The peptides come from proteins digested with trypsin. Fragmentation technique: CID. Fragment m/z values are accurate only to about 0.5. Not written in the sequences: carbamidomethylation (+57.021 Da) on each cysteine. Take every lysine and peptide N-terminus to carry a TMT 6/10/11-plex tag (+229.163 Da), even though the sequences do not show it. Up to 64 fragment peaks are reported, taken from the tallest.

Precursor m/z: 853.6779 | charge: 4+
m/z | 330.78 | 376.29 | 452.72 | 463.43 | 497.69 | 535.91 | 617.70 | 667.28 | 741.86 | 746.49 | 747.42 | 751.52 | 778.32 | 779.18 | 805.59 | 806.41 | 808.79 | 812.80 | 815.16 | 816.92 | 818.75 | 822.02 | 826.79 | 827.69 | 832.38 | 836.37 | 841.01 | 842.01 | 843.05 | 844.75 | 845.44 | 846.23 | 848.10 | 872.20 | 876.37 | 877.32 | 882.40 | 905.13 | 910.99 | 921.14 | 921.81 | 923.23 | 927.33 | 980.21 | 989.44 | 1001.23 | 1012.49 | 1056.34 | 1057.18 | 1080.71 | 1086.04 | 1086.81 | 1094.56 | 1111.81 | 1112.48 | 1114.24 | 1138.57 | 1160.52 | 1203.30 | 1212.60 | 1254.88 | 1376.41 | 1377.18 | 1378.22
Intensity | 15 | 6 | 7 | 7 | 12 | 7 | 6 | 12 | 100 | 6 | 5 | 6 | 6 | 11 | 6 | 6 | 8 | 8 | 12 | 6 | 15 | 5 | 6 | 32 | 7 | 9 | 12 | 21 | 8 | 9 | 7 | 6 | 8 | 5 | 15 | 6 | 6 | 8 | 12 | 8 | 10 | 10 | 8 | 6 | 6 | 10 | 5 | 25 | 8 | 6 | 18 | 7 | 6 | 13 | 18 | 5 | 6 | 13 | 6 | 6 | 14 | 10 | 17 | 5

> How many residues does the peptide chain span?
Residue count: 25.

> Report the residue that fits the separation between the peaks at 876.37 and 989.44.
A difference of 113.07 is observed; it matches leucine or isoleucine (L/I), residue mass 113.08.

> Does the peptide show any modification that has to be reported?
Modifications to report: none.

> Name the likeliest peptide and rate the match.
LMAAMEIFSAQQQEDIKDEDEREAR
Match probability: 0.99

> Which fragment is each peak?
- 330.78: y5++
- 452.72: y7++
- 876.37: b6
- 877.32: b6 M+1
- 989.44: b7
- 1001.23: y8-H2O
- 1056.34: b23+++
- 1086.04: y16-H2O++
- 1138.57: y17++
- 1254.88: b18++
- 1376.41: y9 or b20++

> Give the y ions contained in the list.
y5, y7 and y17.

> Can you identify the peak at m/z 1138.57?
The m/z 1138.57 peak is y17++, meaning the last 17 residues (SAQQQEDIKDEDEREAR), charge 2+.

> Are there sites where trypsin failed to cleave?
2, located after K17 and R22.

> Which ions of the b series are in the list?
b6, b7, b18 and b23.